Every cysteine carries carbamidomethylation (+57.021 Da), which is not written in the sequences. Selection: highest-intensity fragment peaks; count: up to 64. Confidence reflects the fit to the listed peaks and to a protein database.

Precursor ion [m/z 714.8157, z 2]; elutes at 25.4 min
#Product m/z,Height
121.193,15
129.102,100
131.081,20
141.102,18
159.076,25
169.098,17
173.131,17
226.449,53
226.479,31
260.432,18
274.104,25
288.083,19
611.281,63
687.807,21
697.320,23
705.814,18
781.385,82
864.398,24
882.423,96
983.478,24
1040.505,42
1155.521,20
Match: TGDDGTTGLSDFSR
Assignment confidence: 99%
Mass error: +0.3 ppm
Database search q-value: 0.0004
Order not fixed by the main ion series: T1-G2, G8-L9, S10-R14
Ion assignments:
* 131.081 = a2
* 159.076 = b2
* 274.104 = b3
* 288.083 = internal-GDD
* 611.281 = y5
* 705.814 = prec-H2O^2+
* 781.385 = y7
* 882.423 = y8
* 983.478 = y9
* 1040.505 = y10
* 1155.521 = y11

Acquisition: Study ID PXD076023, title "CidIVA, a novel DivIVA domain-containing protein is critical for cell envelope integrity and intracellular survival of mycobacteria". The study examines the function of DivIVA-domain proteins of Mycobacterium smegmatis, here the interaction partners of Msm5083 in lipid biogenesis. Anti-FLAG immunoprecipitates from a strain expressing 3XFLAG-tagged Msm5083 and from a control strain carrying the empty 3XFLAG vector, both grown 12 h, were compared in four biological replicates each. Proteolysis was carried out with trypsin. Fragment spectra were generated by HCD and measured on orbitrap.